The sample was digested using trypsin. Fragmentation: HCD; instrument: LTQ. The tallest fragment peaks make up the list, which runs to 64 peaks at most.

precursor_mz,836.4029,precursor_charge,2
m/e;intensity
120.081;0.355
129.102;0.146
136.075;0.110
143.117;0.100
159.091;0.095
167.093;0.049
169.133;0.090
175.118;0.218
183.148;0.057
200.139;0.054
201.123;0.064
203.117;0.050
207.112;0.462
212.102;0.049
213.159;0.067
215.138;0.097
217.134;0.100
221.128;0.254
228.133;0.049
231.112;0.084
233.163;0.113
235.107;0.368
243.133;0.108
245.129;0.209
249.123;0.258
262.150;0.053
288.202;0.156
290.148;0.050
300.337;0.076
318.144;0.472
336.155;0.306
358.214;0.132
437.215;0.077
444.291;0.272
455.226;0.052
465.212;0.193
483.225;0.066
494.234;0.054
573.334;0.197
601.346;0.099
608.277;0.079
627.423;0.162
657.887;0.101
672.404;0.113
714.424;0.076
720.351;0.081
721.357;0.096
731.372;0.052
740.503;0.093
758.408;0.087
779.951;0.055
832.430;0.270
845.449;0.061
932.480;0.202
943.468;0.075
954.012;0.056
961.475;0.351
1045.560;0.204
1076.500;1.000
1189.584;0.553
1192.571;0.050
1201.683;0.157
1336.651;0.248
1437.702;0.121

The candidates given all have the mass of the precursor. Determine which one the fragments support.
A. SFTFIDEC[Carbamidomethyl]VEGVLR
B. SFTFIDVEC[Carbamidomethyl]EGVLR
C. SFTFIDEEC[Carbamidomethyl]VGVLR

Option A, SFTFIDEC[Carbamidomethyl]VEGVLR. b and y ions matched: 14 for A, 12 for B and 12 for C.

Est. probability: 99%
Fragment ions: 120.081 (imm(F)) | 175.118 (y1) | 207.112 (a2) | 213.159 (VL internal) | 221.128 (FT-CO internal) | 231.112 (FT-H2O internal) | 235.107 (b2) | 249.123 (FT internal) | 288.202 (y2) | 318.144 (b3-H2O) | 336.155 (b3) | 444.291 (y4) | 455.226 (a4) | 465.212 (b4-H2O) | 483.225 (b4) | 573.334 (y5) | 672.404 (y6) | 832.430 (y7) | 943.468 (y8-H2O) | 961.475 (y8) | 1076.500 (y9) | 1189.584 (y10) | 1336.651 (y11) | 1437.702 (y12)